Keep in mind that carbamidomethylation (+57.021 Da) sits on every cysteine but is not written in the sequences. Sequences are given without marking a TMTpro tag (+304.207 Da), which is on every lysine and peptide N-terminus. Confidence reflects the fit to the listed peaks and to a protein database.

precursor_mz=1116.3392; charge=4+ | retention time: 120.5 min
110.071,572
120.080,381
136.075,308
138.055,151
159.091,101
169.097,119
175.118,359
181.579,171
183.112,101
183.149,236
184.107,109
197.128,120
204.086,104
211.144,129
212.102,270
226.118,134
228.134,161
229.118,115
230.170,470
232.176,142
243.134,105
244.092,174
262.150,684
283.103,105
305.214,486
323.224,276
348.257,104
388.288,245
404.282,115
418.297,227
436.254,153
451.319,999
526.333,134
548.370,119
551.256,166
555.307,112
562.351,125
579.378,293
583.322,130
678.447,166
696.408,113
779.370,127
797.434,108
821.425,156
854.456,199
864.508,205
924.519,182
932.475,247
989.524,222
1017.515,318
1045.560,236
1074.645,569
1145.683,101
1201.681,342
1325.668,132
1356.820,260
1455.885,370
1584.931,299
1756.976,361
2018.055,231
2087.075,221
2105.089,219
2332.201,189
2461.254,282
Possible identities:
1. MFILDKVEGDTCSLNEFSITGSTYAPIGEVQK: 0.99
Error: +0.2 ppm; Bonds covered: 18 of 31; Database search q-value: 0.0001; Organism: Mus musculus; Measured neutral mass: 4461.328 Da; Order taken from the database: L4-D5, G9-D10, T11-C12, L14-N15, F17-Y24, P26-I27, G28-E29
Fragment assignments: 120.08 immonium F, 136.08 immonium Y, 169.10 AP internal, 183.15 PI-CO internal, 211.14 PI internal, 228.13 LN internal, 229.12 LD internal, 244.09 NE internal, 305.21 cleaved tag, 436.25 b1, 451.32 y1, 562.35 y2-NH3, 579.38 y2, 583.32 b2, 678.45 y3, 696.41 b3, 864.51 y5, 924.52 b5, 1074.65 y7, 1145.68 y8, 1356.82 b6, 1455.89 b7, 1584.93 b8, 1756.98 b10, 2018.06 b12, 2087.08 b13-H2O, 2105.09 b13, 2332.20 b15, 2461.25 b16

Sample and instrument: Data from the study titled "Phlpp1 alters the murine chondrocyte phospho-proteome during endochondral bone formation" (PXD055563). The sample analysed here came from Mus musculus. The sample: material: chondrocytes; extract: total protein (unenriched); fraction: 12. The digesting enzyme was trypsin. Acquired on Orbitrap Fusion Lumos.